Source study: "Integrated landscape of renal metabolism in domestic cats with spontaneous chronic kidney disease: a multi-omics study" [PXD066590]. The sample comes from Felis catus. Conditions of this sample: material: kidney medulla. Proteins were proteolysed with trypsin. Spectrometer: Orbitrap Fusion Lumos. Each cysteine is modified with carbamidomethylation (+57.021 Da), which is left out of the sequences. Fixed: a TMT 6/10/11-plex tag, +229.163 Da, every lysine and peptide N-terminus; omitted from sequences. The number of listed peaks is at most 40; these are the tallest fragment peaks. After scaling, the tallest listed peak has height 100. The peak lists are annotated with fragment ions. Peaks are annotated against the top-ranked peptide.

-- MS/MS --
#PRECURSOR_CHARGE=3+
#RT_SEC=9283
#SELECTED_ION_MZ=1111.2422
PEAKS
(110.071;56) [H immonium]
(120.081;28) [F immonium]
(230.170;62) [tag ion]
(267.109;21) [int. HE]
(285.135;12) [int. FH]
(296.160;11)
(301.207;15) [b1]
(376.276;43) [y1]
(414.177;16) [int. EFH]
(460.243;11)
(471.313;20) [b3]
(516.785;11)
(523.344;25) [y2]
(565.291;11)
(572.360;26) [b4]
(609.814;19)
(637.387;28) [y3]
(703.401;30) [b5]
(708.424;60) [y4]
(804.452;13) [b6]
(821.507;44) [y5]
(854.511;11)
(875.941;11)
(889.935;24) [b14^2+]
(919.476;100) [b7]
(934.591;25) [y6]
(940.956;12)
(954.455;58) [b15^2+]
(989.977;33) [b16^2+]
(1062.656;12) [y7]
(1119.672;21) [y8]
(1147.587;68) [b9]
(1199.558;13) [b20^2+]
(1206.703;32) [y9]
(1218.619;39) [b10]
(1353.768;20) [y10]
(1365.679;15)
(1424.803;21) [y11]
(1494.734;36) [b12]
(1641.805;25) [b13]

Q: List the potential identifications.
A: AGLTMTDIDAFEFHEAFSGQILANFK [high]

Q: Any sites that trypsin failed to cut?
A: Zero missed sites.

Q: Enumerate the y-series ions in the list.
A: y1, y2, y3, y4, y5, y6, y7, y8, y9, y10 and y11.